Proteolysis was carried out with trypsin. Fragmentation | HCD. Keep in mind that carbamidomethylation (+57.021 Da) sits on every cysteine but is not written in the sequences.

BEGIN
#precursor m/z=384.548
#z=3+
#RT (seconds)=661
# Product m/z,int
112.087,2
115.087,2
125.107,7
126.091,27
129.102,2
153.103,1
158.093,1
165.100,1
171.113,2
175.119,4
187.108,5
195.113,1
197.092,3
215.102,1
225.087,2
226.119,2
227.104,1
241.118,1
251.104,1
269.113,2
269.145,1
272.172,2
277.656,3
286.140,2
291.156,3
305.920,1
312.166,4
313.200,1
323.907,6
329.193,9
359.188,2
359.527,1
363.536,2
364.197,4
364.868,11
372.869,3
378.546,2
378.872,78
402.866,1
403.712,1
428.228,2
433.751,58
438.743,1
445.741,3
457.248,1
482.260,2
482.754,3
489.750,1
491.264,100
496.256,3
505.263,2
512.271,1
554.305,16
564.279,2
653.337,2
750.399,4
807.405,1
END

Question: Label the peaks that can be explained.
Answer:
  175.119 y1
  329.193 y3
  165.100 y3++
  457.248 y4
  554.305 y5
  277.656 y5++
  433.751 y8++
  491.264 y9++
  171.113 b1
  286.140 b2
  158.093 y1-NH3
  312.166 y3-NH3
  269.145 y5-NH3++
  750.399 y7-NH3
  482.260 y9-H2O++
  482.754 y9-NH3++
  269.113 b2-NH3
  291.156 b5-NH3++
  403.712 b7-NH3++
  378.546 parent-H2O+++
  378.872 parent-NH3+++
  187.108 internal-DV-CO
  215.102 internal-DV
  226.119 internal-PQ
  313.200 internal-VGR
  428.228 internal-DVGR
  112.087 imm. R-NH3

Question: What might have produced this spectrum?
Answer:
- (ac)-KDVGRPQPGR: 99%

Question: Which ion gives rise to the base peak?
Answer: m/z 491.264 corresponds to y9++, i.e. the last 9 residues (DVGRPQPGR), charge 2+.

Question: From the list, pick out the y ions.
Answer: y1, y3, y4, y5, y8 and y9.

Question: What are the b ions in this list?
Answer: b1 and b2.